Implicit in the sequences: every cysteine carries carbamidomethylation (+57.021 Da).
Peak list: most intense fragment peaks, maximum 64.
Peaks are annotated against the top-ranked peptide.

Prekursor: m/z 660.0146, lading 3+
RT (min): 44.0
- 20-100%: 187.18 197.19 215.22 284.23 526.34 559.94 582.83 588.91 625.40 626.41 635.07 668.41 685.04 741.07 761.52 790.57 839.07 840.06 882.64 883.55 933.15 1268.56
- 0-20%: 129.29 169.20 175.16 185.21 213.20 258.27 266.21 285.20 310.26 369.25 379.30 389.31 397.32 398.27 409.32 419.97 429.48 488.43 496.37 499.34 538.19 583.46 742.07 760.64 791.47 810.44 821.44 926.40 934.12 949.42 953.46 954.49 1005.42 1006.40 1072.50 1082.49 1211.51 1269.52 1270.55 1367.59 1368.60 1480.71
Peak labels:
129.29 y1-H2O or y2-H2O++
187.18 a2
197.19 b2-H2O
215.22 b2
258.27 y2-NH3
284.23 b3-H2O
389.31 y3
419.97 y7++
526.34 y4
559.94 y15+++
583.46 a6
588.91 y16+++
625.40 y5
635.07 y11++
668.41 b13-H2O++
741.07 y13++
790.57 y14++
821.44 y7-NH3
839.07 y15++
882.64 y16++
933.15 y17++
953.46 y8
954.49 y8 isotope
1082.49 y9
1211.51 y10
1268.56 y11
1269.52 y11 isotope
1367.59 y12
1368.60 y12 isotope
1480.71 y13
Suggested sequence: ITSPVLVGEEN(deam)NVVHNQK
Posterior probability: 90%
Competing matches: ITSPVLVGEENN(deam)VVHNQK, 10%
Too few site-determining ions to place the modification firmly.
Modified residues: deamidation on N11 | Formula: C85H140N24O30 | Matched intensity: 63% | Cleavages seen: 14 of 17 | Source protein: Rho guanine nucleotide exchange factor 12 (Arhgef12, Q8R4H2) | Location: 188-205 | Protein's organism: Mus musculus | Precursor neutral mass: 1977.022 Da | Order taken from the database: N12-V13, N16-K18

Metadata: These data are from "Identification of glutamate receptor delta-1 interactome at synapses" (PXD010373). Sample species: Mus musculus. Proteins were digested with trypsin. Tandem mass spectra were obtained on Orbitrap Fusion Lumos by means of HCD fragmentation. Expect fragment mass errors of up to 0.5 m/z.